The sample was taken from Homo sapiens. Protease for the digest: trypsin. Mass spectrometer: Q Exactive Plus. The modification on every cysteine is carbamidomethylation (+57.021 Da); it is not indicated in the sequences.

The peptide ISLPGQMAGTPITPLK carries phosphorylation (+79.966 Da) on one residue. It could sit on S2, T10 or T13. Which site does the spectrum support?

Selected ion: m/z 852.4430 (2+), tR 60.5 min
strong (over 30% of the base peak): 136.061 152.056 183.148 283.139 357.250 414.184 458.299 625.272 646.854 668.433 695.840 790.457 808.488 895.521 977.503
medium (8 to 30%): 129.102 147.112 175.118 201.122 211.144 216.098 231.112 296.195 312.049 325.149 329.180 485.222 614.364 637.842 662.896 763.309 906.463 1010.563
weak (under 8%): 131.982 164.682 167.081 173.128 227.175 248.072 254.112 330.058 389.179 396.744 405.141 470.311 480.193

The modification resides on T10; written in full, ISLPGQMAGT[+79.9663]PITPLK. The evidence from y4 at 458.299 and y6 at 668.433 fits T10 and not T13. The ions y13++ at 695.840, y8 at 906.463 and y9 at 977.503 fit T10 and not S2.

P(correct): 99%
Peak assignments: y1-H2O 129.102; y1 147.112; a2 173.128; int LP-CO 183.148; b2 201.122; int LP 211.144; int PGQ 283.139; b3-H2O 296.195; y3 357.250; y4 458.299; y13-H3PO4++ 646.854; y6 668.433; y13++ 695.840; y8-H3PO4 808.488; y8 906.463; y9 977.503; y10-H3PO4 1010.563